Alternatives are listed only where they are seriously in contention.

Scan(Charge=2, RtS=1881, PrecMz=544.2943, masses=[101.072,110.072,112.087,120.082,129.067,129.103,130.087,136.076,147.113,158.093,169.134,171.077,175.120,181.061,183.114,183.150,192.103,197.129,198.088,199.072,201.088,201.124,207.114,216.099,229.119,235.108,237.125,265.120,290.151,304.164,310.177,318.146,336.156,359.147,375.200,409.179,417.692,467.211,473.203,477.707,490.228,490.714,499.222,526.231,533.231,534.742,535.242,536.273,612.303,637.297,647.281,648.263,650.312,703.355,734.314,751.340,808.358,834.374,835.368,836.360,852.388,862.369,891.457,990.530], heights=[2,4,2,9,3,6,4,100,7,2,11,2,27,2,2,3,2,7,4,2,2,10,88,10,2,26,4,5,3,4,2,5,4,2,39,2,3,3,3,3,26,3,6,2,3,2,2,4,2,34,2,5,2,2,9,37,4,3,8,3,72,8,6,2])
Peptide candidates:
1. PVIQNPEYK (65%)
Peaks accounted for:
101.072	immonium Q
129.103	y1-H2O
130.087	y1-NH3
136.076	immonium Y
147.113	y1
169.134	a2
197.129	b2
310.177	y2
536.273	y4
650.312	y5
891.457	y7
990.530	y8

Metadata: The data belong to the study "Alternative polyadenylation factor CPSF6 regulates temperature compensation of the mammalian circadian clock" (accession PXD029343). Taxonomy: Homo sapiens. Conditions of this sample: strain: U-2 OS; material: cells. Digestion enzyme: trypsin. Acquired on Q Exactive HF with HCD.